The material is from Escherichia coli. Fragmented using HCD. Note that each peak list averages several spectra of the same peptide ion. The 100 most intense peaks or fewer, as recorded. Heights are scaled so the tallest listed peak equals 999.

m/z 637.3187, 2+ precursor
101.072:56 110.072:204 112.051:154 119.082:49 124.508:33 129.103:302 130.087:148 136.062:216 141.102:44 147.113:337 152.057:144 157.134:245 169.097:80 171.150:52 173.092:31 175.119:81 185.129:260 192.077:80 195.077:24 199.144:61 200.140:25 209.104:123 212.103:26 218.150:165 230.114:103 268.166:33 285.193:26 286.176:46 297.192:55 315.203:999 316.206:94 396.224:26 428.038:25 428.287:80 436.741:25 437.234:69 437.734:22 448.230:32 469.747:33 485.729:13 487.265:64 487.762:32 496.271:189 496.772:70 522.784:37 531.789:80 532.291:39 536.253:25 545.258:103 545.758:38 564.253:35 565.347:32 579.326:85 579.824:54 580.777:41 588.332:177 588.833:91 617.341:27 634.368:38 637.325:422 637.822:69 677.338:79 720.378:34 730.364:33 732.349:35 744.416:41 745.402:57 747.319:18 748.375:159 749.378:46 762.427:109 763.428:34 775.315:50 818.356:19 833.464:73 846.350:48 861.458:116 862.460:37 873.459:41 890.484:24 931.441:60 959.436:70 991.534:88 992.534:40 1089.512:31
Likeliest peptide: LATQQS[Phospho]HIPAK, probability 99%
Modified residues: phosphorylation on S6
Elemental formula: C52H89N16O19P
Explained intensity: 74%
Source protein: Integration host factor subunit beta (ihfB, P0A6Y1)
Taxon: Escherichia coli
Ions assigned: 315.203 (y3); 637.325 (prec^2+); 147.113 (y1); 129.103 (y1-18); 185.129 (b2); 157.134 (a2); 110.072 (immonium H); 496.271 (y9-98^2+); 588.332 (prec-98^2+); 218.150 (y2); 748.375 (b7-98); 130.087 (y1-17); 861.458 (b8-98); 762.427 (y7-98); 230.114 (int. TQ); 545.258 (y9^2+); 316.206 (y3 isotope); 588.833 (prec-98^2+ isotope); 991.534 (y9-98); 169.097 (int. PA); 428.287 (y4); 531.789 (y10-98^2+); 959.436 (b8); 496.772 (y9-98^2+ isotope); 637.822 (prec^2+ isotope); 931.441 (a8); 101.072 (immonium Q); 297.192 (y3-18); 846.350 (b7); 749.378 (b7-98 isotope); 286.176 (b3); 141.102 (int. PA-28); 580.777 (y10^2+); 992.534 (y9-98 isotope); 532.291 (y10-98^2+ isotope); 634.368 (y6-98); 545.758 (y9^2+ isotope); 862.460 (b8-98 isotope); 732.349 (y6); 763.428 (y7-98 isotope); 268.166 (b3-18); 565.347 (y5); 173.092 (int. AT); 1089.512 (y9); 212.103 (int. TQ-18); 396.224 (b4-18); 536.253 (y9-18^2+); 200.140 (y2-18); 890.484 (y8-98); 818.356 (a7); 485.729 (y8-18^2+)